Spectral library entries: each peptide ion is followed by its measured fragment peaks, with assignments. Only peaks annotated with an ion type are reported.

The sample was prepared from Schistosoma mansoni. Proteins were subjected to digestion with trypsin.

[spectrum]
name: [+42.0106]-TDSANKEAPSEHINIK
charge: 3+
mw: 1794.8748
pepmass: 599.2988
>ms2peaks
m/z 129.102 (I 593) "y(1)-H2O"; m/z 130.086 (I 343) "y(1)-NH3"; m/z 144.066 (I 231) "b(1)"; m/z 147.113 (I 323) "y(1)"; m/z 228.134 (I 61) "int IN"
m/z 241.082 (I 335) "b(2)-H2O"; m/z 243.145 (I 135) "int NK"; m/z 244.166 (I 115) "y(4)++"; m/z 259.092 (I 57) "b(2)"; m/z 260.197 (I 86) "y(2)"
m/z 318.129 (I 48) "a(3)"; m/z 328.115 (I 239) "b(3)-H2O"; m/z 346.125 (I 65) "b(3)"; m/z 372.188 (I 48) "int NKE"; m/z 374.240 (I 290) "y(3)"
m/z 399.151 (I 239) "b(4)-H2O"; m/z 417.162 (I 105) "b(4)"; m/z 443.225 (I 120) "int ANKE"; m/z 451.194 (I 115) "int PSEH"; m/z 487.324 (I 273) "y(4)"
m/z 564.278 (I 108) "int PSEHI"; m/z 624.383 (I 370) "y(5)"; m/z 678.322 (I 198) "int PSEHIN"; m/z 753.423 (I 127) "y(6)"; m/z 770.331 (I 214) "b(7)-H2O"
m/z 788.342 (I 396) "b(7)"; m/z 840.459 (I 404) "y(7)"; m/z 859.379 (I 404) "b(8)"; m/z 919.500 (I 61) "y(8)-H2O"; m/z 937.512 (I 1000) "y(8)"
m/z 1008.546 (I 418) "y(9)"; m/z 1119.583 (I 53) "y(10)-H2O"; m/z 1137.585 (I 221) "y(10)"; m/z 1172.502 (I 111) "b(11)"
Estimated confidence: confident

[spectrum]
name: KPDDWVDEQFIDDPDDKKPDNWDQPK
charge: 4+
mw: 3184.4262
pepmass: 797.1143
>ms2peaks
m/z 226.119 (I 68) "int QP"; m/z 226.154 (I 99) "b(2)"; m/z 244.128 (I 80) "y(4)++"; m/z 244.165 (I 256) "y(2)"; m/z 245.076 (I 95) "int DE"
m/z 328.114 (I 340) "int PDD"; m/z 341.185 (I 54) "b(3)"; m/z 344.147 (I 59) "int VDE"; m/z 354.213 (I 88) "y(3)-H2O"; m/z 355.196 (I 197) "y(3)-NH3"
m/z 372.224 (I 97) "y(3)"; m/z 438.197 (I 88) "b(4)-H2O"; m/z 456.208 (I 273) "b(4)"; m/z 487.249 (I 206) "y(4)"; m/z 514.190 (I 89) "int PDDW"
m/z 584.305 (I 122) "int PDDKK"; m/z 613.260 (I 86) "int PDDWV"; m/z 624.278 (I 60) "b(5)-H2O"; m/z 642.289 (I 245) "b(5)"; m/z 673.329 (I 54) "y(5)"
m/z 728.287 (I 63) "int PDDWVD"; m/z 741.357 (I 383) "b(6)"; m/z 787.373 (I 212) "y(6)"; m/z 839.362 (I 59) "b(7)-NH3"; m/z 856.382 (I 481) "b(7)"
m/z 884.396 (I 70) "y(7)-H2O"; m/z 967.413 (I 69) "b(8)-H2O"; m/z 985.421 (I 308) "b(8)"; m/z 999.449 (I 1000) "y(8)"; m/z 1095.464 (I 86) "b(9)-H2O"
m/z 1113.481 (I 474) "b(9)"; m/z 1127.545 (I 196) "y(9)"; m/z 1255.639 (I 260) "y(10)"; m/z 1260.545 (I 103) "b(10)"; m/z 1370.672 (I 154) "y(11)"
m/z 1582.752 (I 919) "y(13)"; m/z 1697.776 (I 113) "y(14)"; m/z 1812.794 (I 241) "y(15)"; m/z 1925.870 (I 195) "y(16)"; m/z 2072.969 (I 112) "y(17)"
m/z 2184.006 (I 63) "y(18)-NH3"
Estimated confidence: confident

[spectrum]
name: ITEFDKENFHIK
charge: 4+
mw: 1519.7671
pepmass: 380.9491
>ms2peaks
m/z 110.072 (I 907) "imm(H)"; m/z 120.081 (I 951) "imm(F)"; m/z 129.102 (I 1000) "y(1)-H2O"; m/z 130.086 (I 362) "y(1)-NH3"; m/z 147.113 (I 408) "y(1)"
m/z 187.144 (I 105) "a(2)"; m/z 197.129 (I 85) "b(2)-H2O"; m/z 215.139 (I 53) "b(2)"; m/z 260.197 (I 248) "y(2)"; m/z 397.258 (I 112) "y(3)"
m/z 528.221 (I 84) "int ENFH"; m/z 658.371 (I 95) "y(5)"; m/z 769.404 (I 107) "y(6)-H2O"; m/z 787.411 (I 405) "y(6)"; m/z 1030.535 (I 114) "y(8)"
Estimated confidence: confident

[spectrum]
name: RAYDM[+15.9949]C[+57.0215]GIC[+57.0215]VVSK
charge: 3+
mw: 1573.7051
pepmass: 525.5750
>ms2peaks
m/z 129.102 (I 524) "y(1)-H2O"; m/z 130.086 (I 286) "y(1)-NH3"; m/z 133.043 (I 223) "imm(C(cam))"; m/z 136.076 (I 824) "imm(Y)"; m/z 147.113 (I 399) "y(1)"
m/z 234.145 (I 298) "y(2)"; m/z 331.145 (I 139) "int C[+57.0215]GI"; m/z 333.214 (I 170) "y(3)"; m/z 391.213 (I 122) "b(3)"; m/z 506.235 (I 1000) "b(4)"
m/z 592.315 (I 309) "y(5)"; m/z 653.267 (I 227) "b(5)"; m/z 762.421 (I 105) "y(7)"
Estimated confidence: confident

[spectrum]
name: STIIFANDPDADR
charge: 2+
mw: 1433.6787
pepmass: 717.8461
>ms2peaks
m/z 120.081 (I 63) "imm(F)"; m/z 158.092 (I 14) "y(1)-NH3"; m/z 161.092 (I 26) "a(2)"; m/z 171.076 (I 47) "b(2)-H2O"; m/z 175.119 (I 190) "y(1)"
m/z 187.144 (I 13) "int TI-CO"; m/z 189.087 (I 79) "b(2)"; m/z 191.118 (I 24) "int FA-CO"; m/z 199.180 (I 71) "int II-CO"; m/z 215.139 (I 15) "int TI"
m/z 219.113 (I 22) "int FA"; m/z 227.175 (I 45) "int II"; m/z 233.165 (I 40) "int IF-CO"; m/z 261.160 (I 33) "int IF"; m/z 273.120 (I 13) "y(2)-NH3"
m/z 284.160 (I 461) "b(3)-H2O"; m/z 302.171 (I 148) "b(3)"; m/z 361.183 (I 189) "y(3)"; m/z 399.150 (I 15) "int DPDA"; m/z 415.255 (I 41) "b(4)"
m/z 555.252 (I 14) "y(5)-H2O"; m/z 556.237 (I 31) "y(5)-NH3"; m/z 573.262 (I 1000) "y(5)"; m/z 688.289 (I 43) "y(6)"; m/z 785.306 (I 12) "y(7)-NH3"
m/z 802.330 (I 164) "y(7)"; m/z 856.348 (I 21) "y(8)-NH3"; m/z 873.370 (I 344) "y(8)"; m/z 1003.411 (I 20) "y(9)-NH3"; m/z 1020.437 (I 635) "y(9)"
m/z 1133.523 (I 227) "y(10)"
Estimated confidence: confident